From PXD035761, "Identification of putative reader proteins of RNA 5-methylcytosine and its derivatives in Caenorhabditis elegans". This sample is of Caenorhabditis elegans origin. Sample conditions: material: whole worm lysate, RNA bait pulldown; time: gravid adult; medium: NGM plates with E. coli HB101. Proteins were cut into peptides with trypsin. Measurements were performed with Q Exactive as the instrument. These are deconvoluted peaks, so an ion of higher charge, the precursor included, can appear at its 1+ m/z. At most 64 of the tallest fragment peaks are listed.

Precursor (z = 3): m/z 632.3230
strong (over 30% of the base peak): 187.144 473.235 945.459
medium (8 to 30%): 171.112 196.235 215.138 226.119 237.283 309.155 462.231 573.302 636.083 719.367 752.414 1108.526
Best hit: TIPGATVFYPTDAVSAER [0.60]
Peak labels:
- 462.231: y(4)
- 945.459: y(9)
- 473.235: y(9)²⁺
- 1108.526: y(10)
- 215.138: b(2)
- 187.144: a(2)
- 171.112: internal AV
- 226.119: internal PGA
- 573.302: internal PGATVF